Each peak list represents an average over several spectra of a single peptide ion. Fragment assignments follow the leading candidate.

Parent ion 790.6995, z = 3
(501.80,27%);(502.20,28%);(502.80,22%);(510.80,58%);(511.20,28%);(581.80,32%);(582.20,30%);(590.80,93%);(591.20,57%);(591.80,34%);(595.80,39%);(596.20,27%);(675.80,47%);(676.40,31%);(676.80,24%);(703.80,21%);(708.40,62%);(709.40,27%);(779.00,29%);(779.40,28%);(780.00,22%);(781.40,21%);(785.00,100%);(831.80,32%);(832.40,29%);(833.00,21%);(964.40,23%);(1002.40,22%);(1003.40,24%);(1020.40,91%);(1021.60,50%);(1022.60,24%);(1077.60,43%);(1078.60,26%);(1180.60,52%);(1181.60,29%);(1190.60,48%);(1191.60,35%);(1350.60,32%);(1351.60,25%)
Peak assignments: 510.80 = y9++, 590.80 = y10++, 595.80 = b10++, 675.80 = b11++, 703.80 = y12++, 708.40 = y6, 709.40 = y6 13C, 781.40 = b13++, 785.00 = parent-H2O+++, 831.80 = b14++, 964.40 = b8, 1002.40 = y9-H2O, 1003.40 = y9-NH3, 1020.40 = y9, 1021.60 = y9 13C, 1077.60 = b9, 1078.60 = b9 13C, 1180.60 = y10, 1181.60 = y10 13C, 1190.60 = b10, 1191.60 = b10 13C, 1350.60 = b11, 1351.60 = b11 13C
Plausible peptides: {"DLKSEDFELIC(cam)PNTPDTTM(ox)K": 0.90}
Formula: C100H160N24O38S2; Matched intensity: 67%; Backbone bonds with an ion: 6 of 19; Residues the ladder does not order: D1-E8, P12-N13, P15-K20

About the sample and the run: Taxonomy: Danio rerio. Which fragmentation method? CID. Fragment m/z values are accurate only to about 0.5.